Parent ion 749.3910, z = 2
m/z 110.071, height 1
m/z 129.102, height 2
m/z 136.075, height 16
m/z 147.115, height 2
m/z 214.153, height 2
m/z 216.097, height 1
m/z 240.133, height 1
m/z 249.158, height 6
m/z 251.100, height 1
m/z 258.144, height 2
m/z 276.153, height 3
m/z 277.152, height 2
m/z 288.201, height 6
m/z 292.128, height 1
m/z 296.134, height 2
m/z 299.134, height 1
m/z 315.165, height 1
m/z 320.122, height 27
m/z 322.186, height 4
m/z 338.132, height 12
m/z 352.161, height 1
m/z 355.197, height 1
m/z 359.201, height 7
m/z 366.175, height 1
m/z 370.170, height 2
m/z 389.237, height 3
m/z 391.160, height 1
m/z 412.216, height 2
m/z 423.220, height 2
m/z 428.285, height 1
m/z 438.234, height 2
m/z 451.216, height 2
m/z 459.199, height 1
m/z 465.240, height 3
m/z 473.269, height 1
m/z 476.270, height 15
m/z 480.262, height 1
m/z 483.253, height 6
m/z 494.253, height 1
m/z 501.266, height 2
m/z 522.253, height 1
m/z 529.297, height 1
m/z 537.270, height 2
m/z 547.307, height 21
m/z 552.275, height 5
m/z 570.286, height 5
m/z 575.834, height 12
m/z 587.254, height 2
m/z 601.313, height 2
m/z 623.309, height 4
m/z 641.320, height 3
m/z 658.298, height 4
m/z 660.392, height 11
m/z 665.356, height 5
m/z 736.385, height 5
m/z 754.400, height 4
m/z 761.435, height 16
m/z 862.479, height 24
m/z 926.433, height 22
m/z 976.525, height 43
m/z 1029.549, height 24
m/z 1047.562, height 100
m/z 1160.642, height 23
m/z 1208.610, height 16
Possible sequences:
1. SSYIANTTIASIEK [99%]
Mods: none | Molecular formula: C65H108N16O24 | Explained intensity: 71% | Measured neutral mass: 1496.767 Da
Matched peaks:
y1-H2O: 129.102
Imm-Y: 136.075
int. NT: 216.097
int. YI-CO: 249.158
int. SY: 251.100
y2-H2O: 258.144
y2: 276.153
int. YI: 277.152
b3-H2O: 320.122
b3: 338.132
y3: 389.237
a4: 423.220
b4: 451.216
y4: 476.270
b5: 522.253
y5-H2O: 529.297
y5: 547.307
y6: 660.392
y7: 761.435
y8: 862.479
y9: 976.525
y10-H2O: 1029.549
y10: 1047.562
y11: 1160.642

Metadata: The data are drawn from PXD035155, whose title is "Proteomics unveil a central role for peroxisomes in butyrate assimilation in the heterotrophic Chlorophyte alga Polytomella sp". organism=Polytomella sp. SAG 198.80. Peptides were produced with trypsin as the protease. Mass spectrometer: Q Exactive HF.